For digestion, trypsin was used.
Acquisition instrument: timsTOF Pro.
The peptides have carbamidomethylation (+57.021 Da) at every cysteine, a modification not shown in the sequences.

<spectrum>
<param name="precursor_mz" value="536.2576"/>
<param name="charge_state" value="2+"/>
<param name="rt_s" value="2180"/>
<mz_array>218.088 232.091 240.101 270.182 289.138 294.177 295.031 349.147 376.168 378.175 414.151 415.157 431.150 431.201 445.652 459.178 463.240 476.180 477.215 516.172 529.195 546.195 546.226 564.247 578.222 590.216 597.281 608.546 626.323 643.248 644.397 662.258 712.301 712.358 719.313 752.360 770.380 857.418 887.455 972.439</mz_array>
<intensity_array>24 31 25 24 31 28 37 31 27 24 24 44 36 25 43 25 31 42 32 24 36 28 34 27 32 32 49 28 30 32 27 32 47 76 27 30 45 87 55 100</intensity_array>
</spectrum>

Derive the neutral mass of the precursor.
Evaluating 2 × (m/z − 1.00728) gives 1070.501 Da.

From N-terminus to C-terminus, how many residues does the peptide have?
10 residues long.

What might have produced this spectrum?
VDSGSFNAFK
Reliability: 99%

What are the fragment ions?
972.439 = y9 | 857.418 = y8 | 770.380 = y7 | 232.091 = internal SGS | 349.147 = internal SFN | 626.323 = y5 | 752.360 = y7-H2O | 294.177 = y2

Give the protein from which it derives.
asparaginase (lpp60, A0A1S3SNY5, Salmo salar), residues 228 to 237; the same sequence is also encoded elsewhere (other genes: 1).

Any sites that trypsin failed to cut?
None were missed.

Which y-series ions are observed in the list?
y2, y5, y7, y8 and y9.